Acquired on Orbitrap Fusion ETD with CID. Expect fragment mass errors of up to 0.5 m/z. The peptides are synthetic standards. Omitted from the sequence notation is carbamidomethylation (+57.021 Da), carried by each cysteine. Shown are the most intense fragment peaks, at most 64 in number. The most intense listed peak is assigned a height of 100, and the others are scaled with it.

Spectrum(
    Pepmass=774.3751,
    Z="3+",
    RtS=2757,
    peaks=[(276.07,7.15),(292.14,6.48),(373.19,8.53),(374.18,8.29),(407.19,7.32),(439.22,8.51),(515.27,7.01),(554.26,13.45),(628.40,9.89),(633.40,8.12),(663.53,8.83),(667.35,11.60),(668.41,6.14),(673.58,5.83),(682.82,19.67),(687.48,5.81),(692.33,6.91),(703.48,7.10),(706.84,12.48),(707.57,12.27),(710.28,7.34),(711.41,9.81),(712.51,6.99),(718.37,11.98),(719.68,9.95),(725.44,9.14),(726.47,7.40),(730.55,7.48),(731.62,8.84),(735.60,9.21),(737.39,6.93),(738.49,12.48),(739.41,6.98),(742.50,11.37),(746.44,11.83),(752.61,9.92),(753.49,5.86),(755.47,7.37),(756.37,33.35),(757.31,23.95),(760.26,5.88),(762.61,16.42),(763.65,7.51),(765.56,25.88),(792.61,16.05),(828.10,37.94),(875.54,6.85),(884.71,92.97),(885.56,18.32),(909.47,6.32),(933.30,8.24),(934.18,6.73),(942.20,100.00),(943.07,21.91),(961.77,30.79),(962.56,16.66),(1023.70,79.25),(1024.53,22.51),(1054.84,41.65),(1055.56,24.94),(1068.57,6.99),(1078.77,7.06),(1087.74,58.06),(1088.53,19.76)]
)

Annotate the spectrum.
| m/z | ion |
|---|---|
| 276.07 | y2 |
| 439.22 | y3 |
| 554.26 | y4 |
| 663.53 | b11++ |
| 667.35 | y5 |
| 668.41 | y5 isotope |
| 682.82 | b18+++ |
| 706.84 | b12++ |
| 711.41 | b6 |
| 735.60 | b13++ |
| 738.49 | y6 |
| 739.41 | y6 isotope |
| 792.61 | b14++ |
| 828.10 | b15++ |
| 875.54 | b16-H2O++ |
| 884.71 | b16++ |
| 909.47 | y8 |
| 942.20 | b17++ |
| 1023.70 | b18++ |
| 1068.57 | b9 |
| 1087.74 | b19++ |

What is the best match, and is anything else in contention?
{"LHIDMTPFLKESGNALDYQE": "confident"}

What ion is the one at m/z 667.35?
m/z 667.35, ion y5, the last 5 residues (LDYQE), charge 1+.

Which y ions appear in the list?
y2, y3, y4, y5, y6 and y8.